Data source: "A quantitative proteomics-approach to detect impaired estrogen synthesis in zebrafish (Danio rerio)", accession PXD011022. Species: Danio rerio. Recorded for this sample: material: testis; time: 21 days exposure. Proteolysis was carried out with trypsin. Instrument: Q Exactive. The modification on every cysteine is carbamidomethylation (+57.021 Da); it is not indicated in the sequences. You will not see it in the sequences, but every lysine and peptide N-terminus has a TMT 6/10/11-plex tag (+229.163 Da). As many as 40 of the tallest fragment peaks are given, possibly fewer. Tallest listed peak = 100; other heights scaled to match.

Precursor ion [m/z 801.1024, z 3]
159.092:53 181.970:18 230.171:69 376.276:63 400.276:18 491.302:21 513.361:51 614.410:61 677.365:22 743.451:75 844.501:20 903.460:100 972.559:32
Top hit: VALTETQLNLWPEGEDK
Confidence: 0.99
Elemental formula: C102[13C]8H175N23[15N]2O34
Monoisotopic mass: 2400.2942 Da
Precursor mass error: -3.7 ppm
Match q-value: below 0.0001
Source protein: 2',3'-cyclic-nucleotide 3'-phosphodiesterase (cnp, A0AC58J1L0)
Taxon: Danio rerio
Order not shown by the fragments: V1-A2, L8-W11, P12-E13, G14-E15
Assignments: imm(W) 159.092, whole tag 230.171, y1 376.276, b2 400.276, y2 491.302, b3 513.361, b4 614.410, y4 677.365, b5 743.451, b6 844.501, y6 903.460, b7 972.559